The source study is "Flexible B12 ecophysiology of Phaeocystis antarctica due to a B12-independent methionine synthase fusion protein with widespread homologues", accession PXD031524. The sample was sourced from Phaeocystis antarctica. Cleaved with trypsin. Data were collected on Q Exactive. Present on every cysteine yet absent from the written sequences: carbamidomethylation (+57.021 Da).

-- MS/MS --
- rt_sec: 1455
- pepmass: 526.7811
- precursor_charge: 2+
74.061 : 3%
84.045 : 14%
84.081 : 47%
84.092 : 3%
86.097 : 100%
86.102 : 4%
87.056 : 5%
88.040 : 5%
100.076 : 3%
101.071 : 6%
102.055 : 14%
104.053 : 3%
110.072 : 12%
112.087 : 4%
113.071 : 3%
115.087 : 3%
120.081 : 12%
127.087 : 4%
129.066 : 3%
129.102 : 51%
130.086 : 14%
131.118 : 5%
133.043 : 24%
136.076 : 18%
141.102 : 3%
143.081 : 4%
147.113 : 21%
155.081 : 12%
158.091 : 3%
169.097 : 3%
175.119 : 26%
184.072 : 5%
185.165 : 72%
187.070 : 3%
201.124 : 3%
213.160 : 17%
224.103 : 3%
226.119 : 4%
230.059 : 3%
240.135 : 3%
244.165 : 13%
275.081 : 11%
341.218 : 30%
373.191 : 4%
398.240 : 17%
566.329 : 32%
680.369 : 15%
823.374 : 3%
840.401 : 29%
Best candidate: VLCNPAGPPK (confident, 99%)
PTMs: only the fixed ones; Molecular formula: C46H77N13O13S; Calculated monoisotopic mass: 1051.5485 Da; Mass error: -0.8 ppm; Explained intensity: 77%; Bonds covered: 7 of 9; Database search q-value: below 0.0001; Order not fixed by the main ion series: V1-L2, P5-A6
Labelled peaks: 147.113 [y1]; 244.165 [y2]; 341.218 [y3]; 398.240 [y4]; 566.329 [y6]; 680.369 [y7]; 840.401 [y8]; 213.160 [b2]; 373.191 [b3]; 129.102 [y1-H2O]; 130.086 [y1-NH3]; 823.374 [y8-NH3]; 185.165 [a2]; 101.071 [int(AG-CO)]; 127.087 [int(GP-CO)]; 129.066 [int(AG)]; 141.102 [int(PA-CO)]; 155.081 [int(GP)]; 169.097 [int(PA)]; 226.119 [int(PAG)]; 275.081 [int(CN)]; 84.081 [immonium K-NH3]; 86.097 [immonium L/I]; 87.056 [immonium N]; 133.043 [immonium C(cam)]